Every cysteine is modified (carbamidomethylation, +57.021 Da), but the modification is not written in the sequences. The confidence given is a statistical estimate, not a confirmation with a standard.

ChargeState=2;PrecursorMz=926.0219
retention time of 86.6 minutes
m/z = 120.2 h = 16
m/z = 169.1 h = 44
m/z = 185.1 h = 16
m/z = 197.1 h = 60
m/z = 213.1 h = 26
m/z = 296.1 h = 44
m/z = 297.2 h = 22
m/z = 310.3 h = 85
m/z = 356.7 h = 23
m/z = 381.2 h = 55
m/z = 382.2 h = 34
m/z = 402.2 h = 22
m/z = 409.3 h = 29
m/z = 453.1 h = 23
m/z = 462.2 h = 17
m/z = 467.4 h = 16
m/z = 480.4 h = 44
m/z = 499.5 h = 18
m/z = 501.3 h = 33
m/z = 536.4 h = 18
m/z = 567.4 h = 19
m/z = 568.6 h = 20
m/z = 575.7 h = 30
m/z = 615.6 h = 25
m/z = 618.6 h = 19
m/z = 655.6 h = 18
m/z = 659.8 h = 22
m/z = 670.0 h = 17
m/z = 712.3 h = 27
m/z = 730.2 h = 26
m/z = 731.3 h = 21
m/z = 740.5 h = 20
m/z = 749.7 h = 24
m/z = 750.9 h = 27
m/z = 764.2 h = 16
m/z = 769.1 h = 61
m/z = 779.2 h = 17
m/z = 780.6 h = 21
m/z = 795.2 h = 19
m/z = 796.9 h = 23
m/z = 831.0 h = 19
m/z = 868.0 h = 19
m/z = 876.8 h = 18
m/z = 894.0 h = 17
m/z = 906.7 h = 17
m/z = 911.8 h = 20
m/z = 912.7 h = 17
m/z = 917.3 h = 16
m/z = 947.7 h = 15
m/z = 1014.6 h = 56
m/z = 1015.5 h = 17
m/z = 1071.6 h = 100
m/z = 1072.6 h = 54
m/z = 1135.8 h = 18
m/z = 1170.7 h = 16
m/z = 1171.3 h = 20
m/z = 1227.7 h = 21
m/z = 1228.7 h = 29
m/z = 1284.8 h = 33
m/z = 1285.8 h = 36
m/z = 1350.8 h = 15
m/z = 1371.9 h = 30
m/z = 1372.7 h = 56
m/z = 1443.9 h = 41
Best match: VPVIASGGVGGLDDLVAGVR
Reliability: almost certain
Theoretical neutral mass: 1850.0262 Da | Intensity explained: 39% | Bonds covered: 12 of 19 | From protein: Imidazole glycerol phosphate synthase subunit HisF (hisF, A9W5U0) | Protein's organism: Methylorubrum extorquens
Fragment ions:
402.2  y(4)
501.3  y(5)
1014.6  y(10)
1071.6  y(11)
536.4  y(11)(2+)
1170.7  y(12)
1227.7  y(13)
1284.8  y(14)
1371.9  y(15)
876.8  y(19)(2+)
197.1  b(2)
296.1  b(3)
409.3  b(4)
480.4  b(5)
567.4  b(6)
780.6  b(9)
1350.8  b(15)
169.1  a(2)
917.3  precursor-18(2+)
1015.5  y(10) iso1
1072.6  y(11) iso1

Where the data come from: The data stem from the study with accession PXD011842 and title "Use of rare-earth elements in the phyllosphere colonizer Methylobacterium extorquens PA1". The biological material was derived from Methylorubrum extorquens PA1. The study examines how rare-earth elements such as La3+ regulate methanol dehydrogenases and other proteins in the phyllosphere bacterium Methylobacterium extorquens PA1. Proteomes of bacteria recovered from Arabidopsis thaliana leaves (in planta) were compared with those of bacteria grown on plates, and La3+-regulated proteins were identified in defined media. Conditions of this sample: strain: PA1; material: bacterial cells. For digestion, trypsin was used. Measured on Orbitrap Fusion (HCD). Fragment m/z values are accurate only to about 0.5.